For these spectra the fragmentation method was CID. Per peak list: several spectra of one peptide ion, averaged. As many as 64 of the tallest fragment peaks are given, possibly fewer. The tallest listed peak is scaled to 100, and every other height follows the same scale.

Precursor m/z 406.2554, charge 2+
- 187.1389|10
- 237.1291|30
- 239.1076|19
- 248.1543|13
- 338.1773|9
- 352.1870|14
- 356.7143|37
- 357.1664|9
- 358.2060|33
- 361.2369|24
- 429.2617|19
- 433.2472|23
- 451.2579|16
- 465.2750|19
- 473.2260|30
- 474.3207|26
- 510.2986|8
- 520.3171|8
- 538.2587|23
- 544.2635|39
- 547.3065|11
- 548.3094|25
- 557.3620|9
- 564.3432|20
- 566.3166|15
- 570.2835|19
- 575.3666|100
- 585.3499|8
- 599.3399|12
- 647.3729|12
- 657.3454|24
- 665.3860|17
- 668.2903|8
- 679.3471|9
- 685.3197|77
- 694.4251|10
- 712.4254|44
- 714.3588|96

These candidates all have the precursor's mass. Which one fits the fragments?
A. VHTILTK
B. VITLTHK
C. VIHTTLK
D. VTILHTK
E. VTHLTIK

A, i.e. VHTILTK.

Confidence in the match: high
Assignments:
575.3666,y5
712.4254,y6
356.7143,y6++
237.1291,b2
474.3207,y4
361.2369,y3
433.2472,b4-H2O
564.3432,b5
239.1076,internal-HT
465.2750,internal-HTIL
429.2617,internal-TILT
665.3860,b6
451.2579,b4
352.1870,internal-HTI
248.1543,y2
647.3729,b6-H2O
694.4251,y6-H2O
557.3620,y5-H2O
338.1773,b3